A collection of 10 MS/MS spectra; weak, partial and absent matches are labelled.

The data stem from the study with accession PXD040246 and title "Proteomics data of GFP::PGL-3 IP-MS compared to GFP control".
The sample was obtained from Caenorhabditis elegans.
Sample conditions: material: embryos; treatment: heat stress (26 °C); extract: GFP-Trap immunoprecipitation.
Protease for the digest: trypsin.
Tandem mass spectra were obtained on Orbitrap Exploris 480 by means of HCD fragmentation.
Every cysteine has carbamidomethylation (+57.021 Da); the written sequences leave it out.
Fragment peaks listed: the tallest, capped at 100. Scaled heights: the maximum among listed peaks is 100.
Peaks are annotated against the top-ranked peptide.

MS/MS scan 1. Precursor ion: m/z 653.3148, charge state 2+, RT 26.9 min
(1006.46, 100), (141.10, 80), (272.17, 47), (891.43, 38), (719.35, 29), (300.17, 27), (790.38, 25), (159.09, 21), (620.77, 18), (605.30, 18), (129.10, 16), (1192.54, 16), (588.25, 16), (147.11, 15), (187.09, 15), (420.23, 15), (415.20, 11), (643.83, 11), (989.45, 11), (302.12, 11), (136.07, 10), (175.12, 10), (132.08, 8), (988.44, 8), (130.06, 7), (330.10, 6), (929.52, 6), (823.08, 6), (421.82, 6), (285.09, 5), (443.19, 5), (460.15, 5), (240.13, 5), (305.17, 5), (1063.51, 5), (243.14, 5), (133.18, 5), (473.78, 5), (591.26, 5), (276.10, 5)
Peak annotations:
- y(9), 1006.46
- a(2), 272.17
- y(8), 891.43
- y(6), 719.35
- b(2), 300.17
- y(7), 790.38
- imm(W), 159.09
- y(5), 605.30
- y(1)-H2O, 129.10
- y(10), 1192.54
- y(10)-NH3++, 588.25
- y(1), 147.11
- y(3), 420.23
- b(3), 415.20
- y(9)-NH3, 989.45
- internal WD, 302.12
- y(9)-H2O, 988.44
Suggested sequence: IWDTANGQCIK
How sure: 99%
Modifications: only the fixed ones | Calculated monoisotopic mass: 1304.6183 Da | Matched intensity: 64% | Protein match: WD repeat-containing protein wdr-5.1 (wdr-5.1, Q17963) | Position in protein: 239-249

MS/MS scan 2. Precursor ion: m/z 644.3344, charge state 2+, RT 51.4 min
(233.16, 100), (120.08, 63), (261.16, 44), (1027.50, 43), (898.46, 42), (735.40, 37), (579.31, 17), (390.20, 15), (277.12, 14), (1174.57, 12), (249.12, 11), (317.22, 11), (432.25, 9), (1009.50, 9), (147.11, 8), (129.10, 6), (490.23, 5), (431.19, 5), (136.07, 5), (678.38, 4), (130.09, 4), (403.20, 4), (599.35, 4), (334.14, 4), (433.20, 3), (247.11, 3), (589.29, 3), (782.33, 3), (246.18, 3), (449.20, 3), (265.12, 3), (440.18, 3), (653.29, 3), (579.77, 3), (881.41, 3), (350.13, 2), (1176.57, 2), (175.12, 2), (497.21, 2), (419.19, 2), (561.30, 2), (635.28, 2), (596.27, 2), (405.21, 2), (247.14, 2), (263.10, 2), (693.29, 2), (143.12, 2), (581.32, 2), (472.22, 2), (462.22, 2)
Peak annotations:
- a(2), 233.16
- imm(F), 120.08
- b(2), 261.16
- y(9), 1027.50
- y(8), 898.46
- y(7), 735.40
- y(5), 579.31
- b(3), 390.20
- internal FE, 277.12
- y(10), 1174.57
- internal FE-CO, 249.12
- y(3), 317.22
- y(4), 432.25
- y(9)-H2O, 1009.50
- y(1), 147.11
- y(1)-H2O, 129.10
- imm(Y), 136.07
- y(6), 678.38
- y(1)-NH3, 130.09
- internal FDA, 334.14
- y(2), 246.18
- internal EYGV, 449.20
- internal FEY, 440.18
- internal EYG, 350.13
- internal GVFD, 419.19
- y(5)-H2O, 561.30
- internal FD, 263.10
Suggested sequence: LFEYGVFDAVK
How sure: 99%
Modifications: none | Calculated monoisotopic mass: 1286.6547 Da | Matched intensity: 88% | Protein match: RTP1_C1 domain-containing protein (ekl-6, Q22528) | Position in protein: 740-750

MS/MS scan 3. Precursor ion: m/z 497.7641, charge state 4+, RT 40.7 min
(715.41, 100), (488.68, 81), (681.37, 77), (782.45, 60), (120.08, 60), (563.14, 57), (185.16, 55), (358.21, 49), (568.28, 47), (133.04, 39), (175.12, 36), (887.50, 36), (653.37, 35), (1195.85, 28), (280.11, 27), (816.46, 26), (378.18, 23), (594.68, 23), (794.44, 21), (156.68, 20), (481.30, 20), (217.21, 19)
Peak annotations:
- y(6), 715.41
- b(6), 681.37
- imm(F), 120.08
- y(6)++, 358.21
- b(5), 568.28
- imm(C(cam)), 133.04
- y(1), 175.12
- y(8), 887.50
- y(7), 816.46
- b(7), 794.44
Suggested sequence: RPNEALLCFATPSDLKR
How sure: 90%
Modifications: only the fixed ones | Calculated monoisotopic mass: 1987.0309 Da | Matched intensity: 52% | Protein match: Probable splicing factor, arginine/serine-rich 1 (rsp-1, Q23121) | Position in protein: 164-180

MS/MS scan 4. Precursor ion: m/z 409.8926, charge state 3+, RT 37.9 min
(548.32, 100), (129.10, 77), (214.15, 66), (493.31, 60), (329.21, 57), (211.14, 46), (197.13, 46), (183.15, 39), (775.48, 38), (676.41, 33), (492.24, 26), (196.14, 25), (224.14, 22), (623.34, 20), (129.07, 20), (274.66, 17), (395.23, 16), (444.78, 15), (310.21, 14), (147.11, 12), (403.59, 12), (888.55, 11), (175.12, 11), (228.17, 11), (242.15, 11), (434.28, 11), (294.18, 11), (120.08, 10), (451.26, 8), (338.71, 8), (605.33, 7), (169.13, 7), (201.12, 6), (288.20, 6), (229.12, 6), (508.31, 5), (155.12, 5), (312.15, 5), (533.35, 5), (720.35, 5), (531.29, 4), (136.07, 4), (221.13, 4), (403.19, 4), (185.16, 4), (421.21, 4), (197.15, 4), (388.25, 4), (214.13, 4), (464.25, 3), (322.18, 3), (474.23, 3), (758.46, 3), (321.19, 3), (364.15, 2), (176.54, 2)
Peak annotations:
- y(1)-H2O, 129.10
- b(4), 492.24
- y(5), 623.34
- y(3), 395.23
- y(1), 147.11
- y(2), 294.18
- imm(F), 120.08
- b(5), 605.33
- y(4), 508.31
- b(6), 720.35
- imm(Y), 136.07
- b(3)-H2O, 403.19
- b(3), 421.21
- a(4), 464.25
- b(4)-H2O, 474.23
Suggested sequence: KYEAIDLTFK
How sure: 90%
Modifications: none | Calculated monoisotopic mass: 1226.6547 Da | Matched intensity: 22% | Protein match: Structural maintenance of chromosomes protein 3 (smc-3, B2FDA8) | Position in protein: 1085-1094

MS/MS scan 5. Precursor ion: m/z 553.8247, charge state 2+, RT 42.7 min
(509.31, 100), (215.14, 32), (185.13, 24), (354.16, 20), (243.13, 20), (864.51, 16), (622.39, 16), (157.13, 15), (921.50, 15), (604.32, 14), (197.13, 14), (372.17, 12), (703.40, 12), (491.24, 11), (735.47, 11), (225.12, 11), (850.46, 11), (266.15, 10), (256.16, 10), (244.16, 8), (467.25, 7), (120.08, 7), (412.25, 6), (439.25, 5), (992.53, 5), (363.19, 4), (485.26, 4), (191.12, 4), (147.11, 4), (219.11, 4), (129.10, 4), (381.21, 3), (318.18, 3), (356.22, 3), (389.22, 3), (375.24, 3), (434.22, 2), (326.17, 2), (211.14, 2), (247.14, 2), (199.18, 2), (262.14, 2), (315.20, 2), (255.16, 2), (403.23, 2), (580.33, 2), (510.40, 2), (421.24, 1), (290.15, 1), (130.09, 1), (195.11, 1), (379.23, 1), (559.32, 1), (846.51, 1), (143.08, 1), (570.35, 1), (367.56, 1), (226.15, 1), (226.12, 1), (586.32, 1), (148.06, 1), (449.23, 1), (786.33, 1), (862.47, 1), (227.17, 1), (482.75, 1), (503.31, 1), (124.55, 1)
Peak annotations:
- y(5), 509.31
- a(2), 215.14
- b(3)-H2O, 354.16
- b(2), 243.13
- y(8), 864.51
- y(6), 622.39
- b(3), 372.17
- y(7), 735.47
- b(2)-H2O, 225.12
- internal PPA, 266.15
- y(2), 244.16
- b(4)-H2O, 467.25
- y(4), 412.25
- b(4), 485.26
- y(1), 147.11
- y(1)-H2O, 129.10
- internal LEL, 356.22
- internal IP, 211.14
- internal LI-CO, 199.18
- y(3), 315.20
- y(5)++, 255.16
- b(5)-H2O, 580.33
- y(1)-NH3, 130.09
- internal PP, 195.11
- internal IPPA, 379.23
- y(8)-H2O, 846.51
- y(2)-H2O, 226.15
- internal LI, 227.17
Suggested sequence: ELELIPPAPK
How sure: 99%
Modifications: none | Calculated monoisotopic mass: 1105.6383 Da | Matched intensity: 61% | Protein match: Pre-mRNA-splicing factor Syf1/CRNKL1-like C-terminal HAT-repeats domain-containing protein (syf-3, A9D4S6) | Position in protein: 46-55

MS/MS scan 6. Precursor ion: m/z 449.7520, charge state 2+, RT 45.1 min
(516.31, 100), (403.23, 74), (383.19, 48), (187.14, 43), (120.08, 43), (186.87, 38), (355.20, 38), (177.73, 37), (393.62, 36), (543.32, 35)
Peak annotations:
- y(4), 516.31
- y(3), 403.23
- b(4), 383.19
- a(4), 355.20
Suggested sequence: TSPPIEVR
How sure: 60%

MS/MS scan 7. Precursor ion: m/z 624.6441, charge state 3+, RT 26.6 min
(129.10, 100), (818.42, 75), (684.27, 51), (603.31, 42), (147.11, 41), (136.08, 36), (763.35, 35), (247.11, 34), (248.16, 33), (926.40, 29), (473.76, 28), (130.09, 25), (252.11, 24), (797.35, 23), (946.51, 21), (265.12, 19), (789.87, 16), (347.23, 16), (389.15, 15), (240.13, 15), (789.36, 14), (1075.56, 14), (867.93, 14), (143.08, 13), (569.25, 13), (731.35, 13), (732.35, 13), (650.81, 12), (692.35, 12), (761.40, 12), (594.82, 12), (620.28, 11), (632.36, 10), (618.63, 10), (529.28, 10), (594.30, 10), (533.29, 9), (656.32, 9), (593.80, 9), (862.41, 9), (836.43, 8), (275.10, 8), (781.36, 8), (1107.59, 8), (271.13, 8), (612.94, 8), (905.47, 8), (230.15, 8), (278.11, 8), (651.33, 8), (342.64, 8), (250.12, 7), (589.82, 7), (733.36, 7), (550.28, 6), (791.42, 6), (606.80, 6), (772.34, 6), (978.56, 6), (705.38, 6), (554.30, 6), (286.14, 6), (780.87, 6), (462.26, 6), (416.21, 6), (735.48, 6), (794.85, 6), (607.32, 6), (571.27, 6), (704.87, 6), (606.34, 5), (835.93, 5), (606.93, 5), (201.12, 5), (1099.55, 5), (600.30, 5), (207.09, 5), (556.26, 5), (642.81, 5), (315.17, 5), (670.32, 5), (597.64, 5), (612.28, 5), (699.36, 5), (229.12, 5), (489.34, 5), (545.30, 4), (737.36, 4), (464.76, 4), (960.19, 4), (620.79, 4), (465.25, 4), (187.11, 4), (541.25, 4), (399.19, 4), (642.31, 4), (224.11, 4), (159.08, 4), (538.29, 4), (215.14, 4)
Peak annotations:
- y(1)-H2O, 129.10
- y(8), 818.42
- b(6), 684.27
- p-CH4SO+++, 603.31
- y(1), 147.11
- b(14)++, 763.35
- y(2), 248.16
- b(8), 926.40
- y(9)++, 473.76
- y(1)-NH3, 130.09
- b(2), 252.11
- b(7), 797.35
- y(9), 946.51
- y(3), 347.23
- y(10), 1075.56
- y(16)++, 867.93
- b(5), 569.25
- y(7), 761.40
- y(11)++, 594.82
- b(6)-CH4SO, 620.28
- y(6), 632.36
- p-H2O+++, 618.63
- y(10)-H2O++, 529.28
- y(5), 533.29
- y(16)-CH4SO++ M+1, 836.43
- y(2)-H2O, 230.15
- b(6)++, 342.64
- b(7)-CH4SO, 733.36
- internal GID, 286.14
- y(4), 462.26
- y(16)-CH4SO++, 835.93
- internal VT, 201.12
- b(10)++, 556.26
- internal EKG, 315.17
- b(12)++, 670.32
- b(11)-NH3++, 612.28
- internal ID, 229.12
- y(9)-H2O++, 464.76
- b(11)++, 620.79
- y(9)-NH3++, 465.25
- a(5), 541.25
- a(2), 224.11
- y(10)++, 538.29
Suggested sequence: HNM(ox)GIDIEKGEVADVTK
How sure: 99%
Modifications: oxidation on M3 | Calculated monoisotopic mass: 1870.9095 Da | Matched intensity: 61% | Protein match: T-complex protein 1 subunit beta (cct-2, P47207) | Position in protein: 468-484

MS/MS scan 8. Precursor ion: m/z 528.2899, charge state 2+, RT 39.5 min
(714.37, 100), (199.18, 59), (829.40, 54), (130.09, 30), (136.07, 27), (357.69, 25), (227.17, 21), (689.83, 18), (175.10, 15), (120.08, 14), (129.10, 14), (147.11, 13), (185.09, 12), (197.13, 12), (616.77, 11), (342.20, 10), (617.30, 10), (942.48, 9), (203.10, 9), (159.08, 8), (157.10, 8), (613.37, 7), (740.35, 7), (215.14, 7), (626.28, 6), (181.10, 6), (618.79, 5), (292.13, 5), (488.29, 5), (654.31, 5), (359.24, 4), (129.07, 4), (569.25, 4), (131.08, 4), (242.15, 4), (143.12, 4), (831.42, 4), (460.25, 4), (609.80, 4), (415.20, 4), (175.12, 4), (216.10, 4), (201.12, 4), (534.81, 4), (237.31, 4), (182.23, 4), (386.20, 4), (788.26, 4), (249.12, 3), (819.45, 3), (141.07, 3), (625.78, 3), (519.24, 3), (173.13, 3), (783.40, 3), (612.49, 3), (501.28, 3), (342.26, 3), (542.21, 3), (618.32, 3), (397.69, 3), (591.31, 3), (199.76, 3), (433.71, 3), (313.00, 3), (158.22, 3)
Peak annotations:
- y(6), 714.37
- a(2), 199.18
- y(7), 829.40
- y(6)++, 357.69
- b(2), 227.17
- b(3), 342.20
- y(8), 942.48
- y(4), 488.29
- y(3), 359.24
- y(7)++, 415.20
Suggested sequence: LLDPEEALR
How sure: 99%
Modifications: none | Calculated monoisotopic mass: 1054.5659 Da | Matched intensity: 44% | Protein match: Zinc finger protein lin-13 (lin-13, Q11107) | Position in protein: 712-720

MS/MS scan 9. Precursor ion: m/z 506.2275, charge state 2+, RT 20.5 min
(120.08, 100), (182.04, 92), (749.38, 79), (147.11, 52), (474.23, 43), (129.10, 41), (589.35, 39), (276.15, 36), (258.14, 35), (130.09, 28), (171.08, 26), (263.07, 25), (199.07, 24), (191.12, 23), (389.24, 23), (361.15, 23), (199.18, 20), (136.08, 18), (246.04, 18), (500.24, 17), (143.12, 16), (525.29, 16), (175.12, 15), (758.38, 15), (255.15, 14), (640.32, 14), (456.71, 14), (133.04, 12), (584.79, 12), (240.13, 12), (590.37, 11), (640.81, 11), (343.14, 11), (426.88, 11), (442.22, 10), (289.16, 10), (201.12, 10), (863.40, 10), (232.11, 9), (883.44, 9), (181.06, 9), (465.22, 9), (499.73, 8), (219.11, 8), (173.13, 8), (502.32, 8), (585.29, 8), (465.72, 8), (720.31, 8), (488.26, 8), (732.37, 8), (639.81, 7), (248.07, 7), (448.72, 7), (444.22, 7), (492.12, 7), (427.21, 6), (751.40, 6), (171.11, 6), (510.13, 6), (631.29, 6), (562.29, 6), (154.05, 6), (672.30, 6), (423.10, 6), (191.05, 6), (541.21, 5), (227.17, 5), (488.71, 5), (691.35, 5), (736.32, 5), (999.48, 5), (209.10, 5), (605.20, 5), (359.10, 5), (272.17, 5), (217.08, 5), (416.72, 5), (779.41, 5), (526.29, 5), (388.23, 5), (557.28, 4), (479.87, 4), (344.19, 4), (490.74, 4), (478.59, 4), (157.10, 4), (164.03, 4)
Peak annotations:
- y(6), 749.38
- y(1), 147.11
- p-CH4SO++, 474.23
- y(1)-H2O, 129.10
- y(5), 589.35
- y(2), 276.15
- y(2)-H2O, 258.14
- y(1)-NH3, 130.09
- b(2), 263.07
- b(2)-CH4SO, 199.07
- y(3), 389.24
- internal CSL, 361.15
- imm(C(cam)), 133.04
- internal CSL-H2O, 343.14
- y(4), 502.32
- y(7)++, 448.72
- b(4)-H2O, 492.12
- b(4), 510.13
- b(6)-CH4SO, 672.30
- b(3), 423.10
- b(5)-H2O, 605.20
- b(3)-CH4SO, 359.10
- y(7)-CH4SO++, 416.72
Suggested sequence: DM(ox)CSLIEK
How sure: 99%
Modifications: oxidation on M2 | Calculated monoisotopic mass: 1010.4413 Da | Matched intensity: 41% | Protein match: Eukaryotic translation initiation factor 3 subunit C (eif-3.C, O02328) | Position in protein: 453-460

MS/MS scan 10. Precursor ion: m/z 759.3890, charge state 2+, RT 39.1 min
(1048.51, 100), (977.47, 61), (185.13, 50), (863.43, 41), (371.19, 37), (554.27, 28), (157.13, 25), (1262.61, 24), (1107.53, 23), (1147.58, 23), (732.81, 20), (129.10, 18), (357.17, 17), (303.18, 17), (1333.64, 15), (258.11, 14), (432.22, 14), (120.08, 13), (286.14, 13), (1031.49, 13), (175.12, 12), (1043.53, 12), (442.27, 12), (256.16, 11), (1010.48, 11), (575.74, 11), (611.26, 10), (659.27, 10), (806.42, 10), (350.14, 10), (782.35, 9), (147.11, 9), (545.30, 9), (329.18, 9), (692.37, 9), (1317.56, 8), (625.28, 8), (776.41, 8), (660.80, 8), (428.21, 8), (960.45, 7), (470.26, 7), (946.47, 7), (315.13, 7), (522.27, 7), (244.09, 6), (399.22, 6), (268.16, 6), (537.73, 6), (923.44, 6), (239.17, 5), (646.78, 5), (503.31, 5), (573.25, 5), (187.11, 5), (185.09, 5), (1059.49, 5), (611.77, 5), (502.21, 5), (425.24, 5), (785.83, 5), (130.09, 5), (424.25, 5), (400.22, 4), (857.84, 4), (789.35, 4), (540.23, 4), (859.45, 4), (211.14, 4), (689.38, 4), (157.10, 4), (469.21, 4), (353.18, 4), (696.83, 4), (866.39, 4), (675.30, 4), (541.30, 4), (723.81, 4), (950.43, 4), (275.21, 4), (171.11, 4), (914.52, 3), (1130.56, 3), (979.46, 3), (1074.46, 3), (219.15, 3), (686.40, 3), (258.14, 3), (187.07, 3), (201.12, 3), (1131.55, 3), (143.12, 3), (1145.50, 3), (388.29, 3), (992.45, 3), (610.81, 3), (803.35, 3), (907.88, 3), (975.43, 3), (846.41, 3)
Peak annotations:
- y(9), 1048.51
- y(8), 977.47
- b(2), 185.13
- y(7), 863.43
- b(4), 371.19
- a(2), 157.13
- y(11), 1262.61
- y(10), 1147.58
- internal AADV, 357.17
- y(2), 303.18
- y(12), 1333.64
- internal EQ, 258.11
- y(3), 432.22
- imm(F), 120.08
- internal ADV, 286.14
- y(9)-NH3, 1031.49
- y(1), 175.12
- b(3), 256.16
- y(6), 806.42
- y(4), 545.30
- y(5), 692.37
- y(8)-NH3, 960.45
- b(5), 470.26
- b(4)-H2O, 353.18
- b(6), 541.30
- internal VA, 171.11
- y(10)-NH3, 1130.56
- internal AD, 187.07
- internal VA-CO, 143.12
- y(7)-NH3, 846.41
Suggested sequence: LAADVANGNFLEQR
How sure: 99%
Modifications: none | Calculated monoisotopic mass: 1516.7634 Da | Matched intensity: 56% | Protein match: Protein meg-1 (meg-1, Q21126) | Position in protein: 169-182